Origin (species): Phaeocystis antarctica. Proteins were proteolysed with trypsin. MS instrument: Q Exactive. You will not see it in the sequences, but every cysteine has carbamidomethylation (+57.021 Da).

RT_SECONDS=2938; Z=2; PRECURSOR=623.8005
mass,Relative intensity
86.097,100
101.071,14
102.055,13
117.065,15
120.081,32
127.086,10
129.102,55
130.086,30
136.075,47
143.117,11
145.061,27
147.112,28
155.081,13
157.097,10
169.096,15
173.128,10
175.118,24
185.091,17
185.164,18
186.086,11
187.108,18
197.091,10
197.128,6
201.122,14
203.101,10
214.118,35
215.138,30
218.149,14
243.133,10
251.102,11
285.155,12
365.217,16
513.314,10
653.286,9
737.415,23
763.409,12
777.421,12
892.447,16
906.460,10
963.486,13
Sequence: SGSDYSATIFAK
Posterior probability: 90%
Could also be: none
Mods: none; Calculated mass: 1245.5877 Da
Explained peaks:
86.097 imm. L/I
117.065 a2
120.081 imm. F
129.102 y1-H2O
130.086 y1-NH3
136.075 imm. Y
145.061 b2
147.112 y1
197.128 int. TI-H2O
201.122 y2-NH3
215.138 int. TI
218.149 y2
251.102 int. YS
365.217 y3
737.415 y7